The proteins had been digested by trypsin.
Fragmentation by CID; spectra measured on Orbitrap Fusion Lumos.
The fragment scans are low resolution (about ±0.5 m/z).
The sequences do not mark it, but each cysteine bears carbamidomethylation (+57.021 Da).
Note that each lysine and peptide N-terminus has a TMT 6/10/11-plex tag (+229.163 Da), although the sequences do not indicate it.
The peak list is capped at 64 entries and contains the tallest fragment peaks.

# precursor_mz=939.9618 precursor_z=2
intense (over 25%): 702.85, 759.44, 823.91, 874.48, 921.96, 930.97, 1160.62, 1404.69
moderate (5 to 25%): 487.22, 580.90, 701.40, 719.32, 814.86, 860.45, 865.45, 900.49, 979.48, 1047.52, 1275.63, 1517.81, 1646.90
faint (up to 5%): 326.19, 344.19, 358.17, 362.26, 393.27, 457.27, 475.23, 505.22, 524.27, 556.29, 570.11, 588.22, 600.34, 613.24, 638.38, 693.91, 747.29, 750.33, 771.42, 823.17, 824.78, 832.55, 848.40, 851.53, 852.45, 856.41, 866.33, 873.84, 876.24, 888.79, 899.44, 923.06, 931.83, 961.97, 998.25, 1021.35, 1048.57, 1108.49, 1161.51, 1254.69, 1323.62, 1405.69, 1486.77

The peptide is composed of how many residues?
Residue count: 14.

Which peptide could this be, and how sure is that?
YYGGTEFIDELETL - firm, 99%

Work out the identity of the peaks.
y3-H2O = 344.19; y3 = 362.26; b1 = 393.27; y4-H2O = 457.27; y4 = 475.23; b2 = 556.29; y6-H2O = 701.40; y6 = 719.32; b5 = 771.42; y7 = 832.55; b6 = 900.49; precursor-H2O²⁺ = 930.97; y8 = 979.48; b7 = 1047.52; b7 M+1 = 1048.57; b8 = 1160.62; b8 M+1 = 1161.51; b9 = 1275.63; y12 = 1323.62; b10 = 1404.69; b10 M+1 = 1405.69; y13 = 1486.77; b11 = 1517.81; b12 = 1646.90

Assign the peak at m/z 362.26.
m/z 362.26 is due to y3, that is, the last 3 residues (ETL), charge 1+.

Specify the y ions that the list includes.
y3, y4, y6, y7, y8, y12 and y13.

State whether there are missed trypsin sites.
None were missed.

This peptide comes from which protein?
Serine hydroxymethyltransferase (Shmt1, Q6TXG7), residues 279 to 292.